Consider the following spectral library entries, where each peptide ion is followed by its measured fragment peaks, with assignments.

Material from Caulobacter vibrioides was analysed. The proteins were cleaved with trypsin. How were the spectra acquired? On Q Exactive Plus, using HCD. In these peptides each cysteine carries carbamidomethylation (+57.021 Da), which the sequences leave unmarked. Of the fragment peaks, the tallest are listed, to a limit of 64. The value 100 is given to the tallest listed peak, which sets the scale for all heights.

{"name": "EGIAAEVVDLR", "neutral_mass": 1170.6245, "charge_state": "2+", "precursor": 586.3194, "peaks": [[86.097,100,"imm L/I"],[288.202,61,"y_2"],[872.481,41,"y_8"],[801.445,38,"y_7"],[187.071,31,"b_2"],[730.409,31,"y_6"],[601.366,24,"y_5"],[282.144,21,"b_3-H2O"],[254.149,19],[353.181,17,"b_4-H2O"],[300.155,15,"b_3"],[502.298,11,"y_4"],[175.119,11,"y_1"],[143.082,8,"AA internal"],[325.187,8],[201.087,8,"AE internal"],[169.061,8,"b_2-H2O"],[403.229,7,"y_3"],[115.087,5,"AA-CO internal"],[424.216,5,"b_5-H2O"],[272.160,5,"a_3"],[371.192,5,"b_4"],[102.055,5,"a_1"],[143.117,5,"GI-CO internal"],[157.133,4,"IA-CO internal"],[84.045,4,"imm E-H2O"],[788.487,4],[185.128,2,"IA internal"],[329.145,2],[171.113,2,"GI internal"],[284.196,2],[136.075,2],[159.091,2],[272.125,2,"AAE internal"],[84.081,2],[120.081,2],[674.403,2],[712.406,2],[787.478,2],[159.076,2,"a_2"],[201.124,2,"EV-CO internal"],[713.399,2],[129.103,2],[155.082,2],[242.150,2,"GIA internal"],[271.178,2,"y_2-NH3"],[229.118,2,"EV internal"],[918.519,1],[673.385,1],[675.397,1],[158.092,1,"y_1-NH3"],[110.071,1],[458.183,1],[173.092,1,"AE-CO internal"],[571.273,1,"b_6"],[176.057,1],[113.071,1]]}
Match confidence: secure, 99%

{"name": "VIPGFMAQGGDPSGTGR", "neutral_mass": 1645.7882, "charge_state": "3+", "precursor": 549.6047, "peaks": [[574.294,100,"y_6"],[185.165,64,"a_2"],[302.149,39,"PGF internal"],[287.651,37,"y_6^2"],[477.244,27,"y_5"],[155.081,26,"PG internal"],[803.365,18,"y_9"],[390.209,16,"y_4"],[433.192,15,"PGFM internal"],[213.159,14,"b_2"],[157.133,13],[1002.469,12,"y_11"],[504.228,12,"PGFMA internal"],[405.197,12],[129.102,11],[173.129,7],[120.081,7,"imm F"],[915.451,6],[761.388,5],[521.255,5],[861.358,5],[340.123,5],[746.350,4,"y_8"],[476.232,4],[931.435,4,"y_10"],[228.135,4],[244.165,4],[316.646,4],[646.364,4],[229.261,4],[213.088,4,"DP internal"],[457.211,4,"y_10-H2O^2"],[230.077,3,"GGD internal"],[412.144,3],[428.228,3],[232.140,3,"y_2"],[127.087,3,"PG-CO internal"],[185.129,3]]}
Match confidence: secure, 99%

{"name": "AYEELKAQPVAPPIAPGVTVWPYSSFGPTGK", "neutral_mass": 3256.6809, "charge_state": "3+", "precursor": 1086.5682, "peaks": [[1040.504,100,"y_10"],[1226.584,71,"y_11"],[379.234,62,"APPI internal"],[1200.626,58,"b_11"],[1679.845,52,"y_16"],[1029.539,43,"y_20^2"],[933.467,36,"b_8"],[1578.854,34,"b_15"],[308.197,27,"PPI internal"],[1426.696,23,"y_13"],[337.187,23],[459.257,18,"y_5"],[254.150,16,"PGV internal"],[595.359,15],[805.408,14,"b_7"],[780.389,12,"y_8"],[1325.647,12,"y_12"],[351.239,12],[436.257,12,"PIAPG internal"],[454.265,12,"PGVTV internal"],[840.923,12,"y_16^2 isotope"],[402.232,10,"y_4"],[280.201,10],[693.358,10,"y_7"],[1507.812,9,"b_14"],[640.347,9,"PGVTVW internal"],[840.423,9,"y_16^2"],[1129.583,9,"b_10"],[646.390,8],[493.191,8,"b_4"],[450.271,8],[1750.875,8,"y_17"],[606.323,7,"y_6"],[355.196,7,"PGVT internal"],[226.155,7],[1183.615,7,"b_11-H2O isotope"],[1004.503,7],[268.166,6,"PVA internal"],[943.449,6,"y_9"],[1582.801,6,"y_15"],[606.290,6],[282.181,5,"PIA internal"],[1363.678,5],[876.442,5,"y_17^2 isotope"],[787.401,5,"b_7-H2O"],[1001.541,5],[461.248,5],[1182.618,5,"b_11-H2O"],[822.436,4],[228.087,4],[297.192,3],[649.344,3,"b_12^2"],[875.944,3,"y_17^2"],[1962.017,3],[715.411,3],[632.378,3],[734.375,3,"b_6"],[1208.576,3,"y_11-H2O"],[532.283,3],[1172.629,3,"a_11"],[266.151,3,"APP internal"],[708.442,3],[533.300,3],[612.353,3]]}
Match confidence: secure, 99%